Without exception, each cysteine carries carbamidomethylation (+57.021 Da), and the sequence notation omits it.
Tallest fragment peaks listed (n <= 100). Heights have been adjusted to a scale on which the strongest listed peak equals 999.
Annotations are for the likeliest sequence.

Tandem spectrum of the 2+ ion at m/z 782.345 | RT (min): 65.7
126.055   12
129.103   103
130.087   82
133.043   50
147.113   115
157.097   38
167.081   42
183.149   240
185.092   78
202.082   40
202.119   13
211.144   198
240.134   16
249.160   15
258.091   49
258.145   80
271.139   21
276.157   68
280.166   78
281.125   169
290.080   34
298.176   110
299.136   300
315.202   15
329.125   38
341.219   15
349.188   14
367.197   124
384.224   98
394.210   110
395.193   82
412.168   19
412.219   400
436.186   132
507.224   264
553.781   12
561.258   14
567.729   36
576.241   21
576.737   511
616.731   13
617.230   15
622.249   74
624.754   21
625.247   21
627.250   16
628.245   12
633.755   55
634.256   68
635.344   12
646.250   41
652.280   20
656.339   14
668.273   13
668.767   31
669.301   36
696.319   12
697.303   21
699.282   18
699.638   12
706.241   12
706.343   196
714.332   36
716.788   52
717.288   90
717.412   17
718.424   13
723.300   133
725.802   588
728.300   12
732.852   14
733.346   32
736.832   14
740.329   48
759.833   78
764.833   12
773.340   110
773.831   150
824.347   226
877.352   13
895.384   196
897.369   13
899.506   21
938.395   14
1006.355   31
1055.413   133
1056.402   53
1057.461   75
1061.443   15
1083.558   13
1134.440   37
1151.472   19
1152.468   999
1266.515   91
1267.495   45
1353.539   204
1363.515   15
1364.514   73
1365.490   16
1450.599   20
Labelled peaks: 129.10 y_1-H2O; 130.09 y_1-NH3; 133.04 imm C(cam); 147.11 y_1; 157.10 PS-CO internal; 167.08 PS-H2O internal; 183.15 a_2; 185.09 PS internal; 202.08 SN internal; 211.14 b_2; 258.09 PC internal; 258.15 y_2-H2O; 276.16 y_2; 280.17 b_3-H2O; 281.13 PSN-H2O internal; 290.08 CE internal; 298.18 b_3; 299.14 PSN internal; 329.13 PCA internal; 384.22 a_4; 394.21 b_4-H2O; 395.19 b_4-NH3; 412.22 b_4; 436.19 y_3; 507.22 y_4; 567.73 y_10-H2O++; 576.74 y_10++; 622.25 y_5; 624.75 y_11-H2O++; 625.25 y_11-NH3++; 633.76 y_11++; 634.26 y_11++ iso1; 646.25 PCATTN(+0.98) internal; 652.28 b_6-NH3; 668.27 y_12-H2O++; 668.77 y_12-NH3++; 669.30 b_6; 716.79 y_13-H2O++; 717.29 y_13-NH3++; 723.30 y_6; 725.80 y_13++; 773.34 parent-H2O++; 773.83 parent-NH3++; 824.35 y_7; 895.38 y_8; 1055.41 y_9; 1057.46 b_10; 1152.47 y_10; 1266.52 y_11; 1353.54 y_12; 1450.60 y_13
Best hit: LPSNPCATTN(+0.98)ACEK
Posterior probability: 99%
Elemental formula: C62H102N18O25S2
Organism: Homo sapiens
Precursor neutral mass: 1562.675 Da
Stretches of unproven order: none

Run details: Source organism: Homo sapiens. Conditions of this sample: material: colorectal tissue, microdissected cells (FFPE); clinical group: cancer. Proteolysis: trypsin. Spectra were acquired by HCD fragmentation.